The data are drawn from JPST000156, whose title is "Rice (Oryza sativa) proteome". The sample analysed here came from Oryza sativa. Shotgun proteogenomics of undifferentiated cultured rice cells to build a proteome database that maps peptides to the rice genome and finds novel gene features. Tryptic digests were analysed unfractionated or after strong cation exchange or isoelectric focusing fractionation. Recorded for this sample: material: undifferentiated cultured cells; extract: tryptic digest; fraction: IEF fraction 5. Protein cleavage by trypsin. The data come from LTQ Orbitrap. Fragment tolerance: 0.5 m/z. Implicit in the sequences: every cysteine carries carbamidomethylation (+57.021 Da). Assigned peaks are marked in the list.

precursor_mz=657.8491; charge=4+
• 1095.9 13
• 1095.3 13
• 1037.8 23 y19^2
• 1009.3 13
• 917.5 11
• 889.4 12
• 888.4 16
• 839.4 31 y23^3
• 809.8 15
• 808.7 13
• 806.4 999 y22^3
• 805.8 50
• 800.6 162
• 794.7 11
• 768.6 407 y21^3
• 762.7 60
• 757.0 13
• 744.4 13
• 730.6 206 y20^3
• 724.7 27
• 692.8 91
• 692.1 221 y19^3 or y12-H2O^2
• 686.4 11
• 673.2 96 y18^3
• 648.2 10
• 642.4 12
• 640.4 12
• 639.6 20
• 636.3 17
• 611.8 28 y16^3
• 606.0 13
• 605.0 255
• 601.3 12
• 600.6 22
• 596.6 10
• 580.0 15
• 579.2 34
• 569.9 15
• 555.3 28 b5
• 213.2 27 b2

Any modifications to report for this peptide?
None.

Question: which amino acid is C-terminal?
Arginine, symbol R.

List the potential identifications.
{"IVINDGPSGCQSVYHIHVHLLGGR": "firm"}

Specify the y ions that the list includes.
y16, y18, y19, y20, y21, y22 and y23.

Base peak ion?
At m/z 806.4: y22^3, corresponding to the last 22 residues (INDGPSGCQSVYHIHVHLLGGR), charge 3+.

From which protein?
Os03g0322500 protein (Os03g0322500, B9F873), residues 99 to 122.